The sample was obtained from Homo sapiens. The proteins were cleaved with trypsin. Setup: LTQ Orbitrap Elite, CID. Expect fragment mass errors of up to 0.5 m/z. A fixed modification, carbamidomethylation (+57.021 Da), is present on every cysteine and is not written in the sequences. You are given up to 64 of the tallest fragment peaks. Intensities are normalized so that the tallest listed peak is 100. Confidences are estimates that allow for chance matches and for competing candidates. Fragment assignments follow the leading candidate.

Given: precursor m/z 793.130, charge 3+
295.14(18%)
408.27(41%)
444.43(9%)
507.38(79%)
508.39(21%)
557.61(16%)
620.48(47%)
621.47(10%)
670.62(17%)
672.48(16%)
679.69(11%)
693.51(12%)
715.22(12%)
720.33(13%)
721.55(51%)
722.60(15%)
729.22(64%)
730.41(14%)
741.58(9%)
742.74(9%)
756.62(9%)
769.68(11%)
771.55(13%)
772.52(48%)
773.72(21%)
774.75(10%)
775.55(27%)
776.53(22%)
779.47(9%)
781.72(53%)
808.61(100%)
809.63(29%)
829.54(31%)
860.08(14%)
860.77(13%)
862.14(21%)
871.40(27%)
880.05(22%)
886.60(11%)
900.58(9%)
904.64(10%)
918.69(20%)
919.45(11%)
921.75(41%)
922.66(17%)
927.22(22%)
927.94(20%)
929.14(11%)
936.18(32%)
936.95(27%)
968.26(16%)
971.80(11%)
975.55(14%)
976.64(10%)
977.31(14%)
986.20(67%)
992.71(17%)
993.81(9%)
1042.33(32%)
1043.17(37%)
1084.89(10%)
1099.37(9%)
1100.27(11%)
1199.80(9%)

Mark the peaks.
295.14 → y2
408.27 → y3
507.38 → y4
620.48 → y5
721.55 → y6
808.61 → y7
921.75 → y8
992.71 → y9
444.43 → b4
557.61 → b5
670.62 → b6
741.58 → b7
1199.80 → b11
693.51 → b13²⁺
729.22 → b14²⁺
936.18 → b18²⁺
1042.33 → b20²⁺
1099.37 → b21²⁺
904.64 → y8-NH3
927.22 → b18-H2O²⁺
508.39 → y4 iso1
621.47 → y5 iso1
722.60 → y6 iso1
809.63 → y7 iso1
922.66 → y8 iso1
993.81 → y9 iso1

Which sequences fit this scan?
K[Label:13C(6)]PLVIIAEDVDGEALSTLVLNR[Label:13C(6)] [secure]

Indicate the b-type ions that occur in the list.
b4, b5, b6, b7, b11, b13, b14, b18, b20 and b21.

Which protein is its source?
60 kDa heat shock protein, mitochondrial (HSPD1, P10809), residues 269 to 290.